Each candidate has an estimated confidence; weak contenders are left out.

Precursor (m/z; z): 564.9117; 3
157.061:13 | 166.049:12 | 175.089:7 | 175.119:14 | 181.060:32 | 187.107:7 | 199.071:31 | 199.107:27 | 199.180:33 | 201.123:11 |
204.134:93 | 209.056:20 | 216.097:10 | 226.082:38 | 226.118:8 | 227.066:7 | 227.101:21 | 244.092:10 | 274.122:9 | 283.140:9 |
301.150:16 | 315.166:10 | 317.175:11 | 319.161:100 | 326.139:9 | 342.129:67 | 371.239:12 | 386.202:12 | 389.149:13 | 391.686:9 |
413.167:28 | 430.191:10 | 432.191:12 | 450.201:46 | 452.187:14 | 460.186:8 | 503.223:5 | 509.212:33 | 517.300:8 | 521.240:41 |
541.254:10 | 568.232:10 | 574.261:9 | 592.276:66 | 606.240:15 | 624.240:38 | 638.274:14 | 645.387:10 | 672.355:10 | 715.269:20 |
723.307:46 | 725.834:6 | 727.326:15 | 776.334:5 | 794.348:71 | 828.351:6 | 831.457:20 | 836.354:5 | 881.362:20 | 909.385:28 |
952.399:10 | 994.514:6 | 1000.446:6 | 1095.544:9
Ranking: {"ATHEEM[+15.9949]LAAVDSC[+57.0215]SR": "90%"}
PTMs: oxidation on M6 and carbamidomethylation on C13
Formula: C66H109N21O27S2
Theoretical neutral mass: 1691.7243 Da
Precursor error: -6.5 ppm
Intensity explained: 22%
Backbone bonds with an ion: 8 of 14
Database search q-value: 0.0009
Order not shown by the fragments: A1-E5, S12-S14
Ions assigned:
| m/z | ion |
|---|---|
| 175.119 | y1 |
| 450.201 | b8++ |
| 509.212 | y4 |
| 568.232 | b5 |
| 624.240 | y5 |
| 715.269 | b6 |
| 723.307 | y6 |
| 776.334 | y7-H2O |
| 794.348 | y7 |
| 828.351 | b7 |

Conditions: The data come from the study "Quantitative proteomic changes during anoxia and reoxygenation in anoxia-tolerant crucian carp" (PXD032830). Conditions of this sample: organism: Carassius carassius. The protease here was trypsin. The instrument used was Q Exactive.